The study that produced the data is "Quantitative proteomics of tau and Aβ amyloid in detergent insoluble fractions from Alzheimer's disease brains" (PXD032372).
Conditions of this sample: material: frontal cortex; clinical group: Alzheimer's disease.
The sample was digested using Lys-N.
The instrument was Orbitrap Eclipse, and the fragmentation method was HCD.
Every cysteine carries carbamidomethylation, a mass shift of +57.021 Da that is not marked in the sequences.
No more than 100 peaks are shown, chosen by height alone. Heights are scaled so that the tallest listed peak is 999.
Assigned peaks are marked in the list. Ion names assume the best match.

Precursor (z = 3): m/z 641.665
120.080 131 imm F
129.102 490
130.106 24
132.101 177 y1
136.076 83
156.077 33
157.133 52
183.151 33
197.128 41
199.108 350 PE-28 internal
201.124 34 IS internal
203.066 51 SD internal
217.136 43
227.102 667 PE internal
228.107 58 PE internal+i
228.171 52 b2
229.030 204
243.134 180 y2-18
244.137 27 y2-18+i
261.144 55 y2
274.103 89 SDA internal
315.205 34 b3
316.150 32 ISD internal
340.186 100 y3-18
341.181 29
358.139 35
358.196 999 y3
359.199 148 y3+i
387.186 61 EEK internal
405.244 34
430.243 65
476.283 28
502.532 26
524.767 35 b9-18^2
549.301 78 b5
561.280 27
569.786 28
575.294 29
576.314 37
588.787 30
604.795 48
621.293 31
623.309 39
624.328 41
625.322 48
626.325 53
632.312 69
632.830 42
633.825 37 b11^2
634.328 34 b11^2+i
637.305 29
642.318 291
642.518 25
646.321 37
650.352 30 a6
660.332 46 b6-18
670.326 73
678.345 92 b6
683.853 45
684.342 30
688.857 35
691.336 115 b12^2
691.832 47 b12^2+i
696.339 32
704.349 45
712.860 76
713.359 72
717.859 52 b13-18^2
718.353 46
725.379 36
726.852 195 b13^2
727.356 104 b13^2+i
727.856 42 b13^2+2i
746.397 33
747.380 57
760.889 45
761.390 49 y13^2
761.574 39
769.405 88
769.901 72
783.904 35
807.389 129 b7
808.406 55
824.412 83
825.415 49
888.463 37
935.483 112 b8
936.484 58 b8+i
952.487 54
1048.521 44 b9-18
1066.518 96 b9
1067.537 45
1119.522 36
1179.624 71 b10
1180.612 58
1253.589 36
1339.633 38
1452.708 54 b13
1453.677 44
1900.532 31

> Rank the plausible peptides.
{"KVSSFEEKMISDAIPEL": "near certain, 99%"}

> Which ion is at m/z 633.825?
Peak at m/z 633.825, assigned b11^2: the first 11 residues (KVSSFEEKMIS), charge 2+.

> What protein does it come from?
Malate dehydrogenase, mitochondrial (MDH2, P40926), residues 307 to 323.

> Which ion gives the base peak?
The ion y3 accounts for m/z 358.196: the last 3 residues (PEL), charge 1+.